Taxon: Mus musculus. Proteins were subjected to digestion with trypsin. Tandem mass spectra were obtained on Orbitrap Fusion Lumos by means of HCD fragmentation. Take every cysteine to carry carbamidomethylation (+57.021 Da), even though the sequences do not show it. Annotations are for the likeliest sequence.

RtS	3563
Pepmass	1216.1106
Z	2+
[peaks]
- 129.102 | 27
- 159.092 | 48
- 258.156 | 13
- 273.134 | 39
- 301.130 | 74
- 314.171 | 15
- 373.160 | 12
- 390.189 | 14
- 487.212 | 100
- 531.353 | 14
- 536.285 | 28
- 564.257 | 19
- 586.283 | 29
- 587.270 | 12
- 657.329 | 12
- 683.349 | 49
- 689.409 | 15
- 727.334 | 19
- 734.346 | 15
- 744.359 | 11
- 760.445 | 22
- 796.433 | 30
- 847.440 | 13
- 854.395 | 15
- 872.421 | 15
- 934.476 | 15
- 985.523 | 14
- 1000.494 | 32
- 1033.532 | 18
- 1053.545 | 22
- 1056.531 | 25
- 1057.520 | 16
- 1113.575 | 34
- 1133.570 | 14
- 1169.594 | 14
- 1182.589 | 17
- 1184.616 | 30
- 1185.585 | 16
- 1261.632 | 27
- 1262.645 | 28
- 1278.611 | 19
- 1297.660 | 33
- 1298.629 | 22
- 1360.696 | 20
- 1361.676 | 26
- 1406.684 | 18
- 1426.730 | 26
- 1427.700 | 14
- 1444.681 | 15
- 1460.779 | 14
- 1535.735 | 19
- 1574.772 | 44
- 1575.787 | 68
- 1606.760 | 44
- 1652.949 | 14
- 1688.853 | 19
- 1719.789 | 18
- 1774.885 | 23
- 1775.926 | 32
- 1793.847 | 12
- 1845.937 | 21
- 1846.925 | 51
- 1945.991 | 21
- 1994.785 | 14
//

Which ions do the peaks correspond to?
  531.353 y5
  689.409 y7 +SA
  760.445 y8 +A
  1261.632 y12
  1360.696 y13 +V
  1574.772 y15 +DV
  1774.885 y17 +SI
  1845.937 y18 +A
  301.130 b2 +NW
  487.212 b3 +W
  586.283 b4 +V
  744.359 b6 +AS
  129.102 y1-H2O
  1057.520 y20-NH3^2
  727.334 b6-NH3
  273.134 a2
  314.171 int. DVV
  159.092 imm. W
  1262.645 y12 M+1
  1575.787 y15 M+1

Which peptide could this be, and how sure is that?
NWWVASIDVVENEEASASVVVK (99%)

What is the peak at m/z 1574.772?
The identity of the m/z 1574.772 peak is y15: the last 15 residues (DVVENEEASASVVVK), charge 1+.

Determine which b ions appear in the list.
b2, b3, b4 and b6.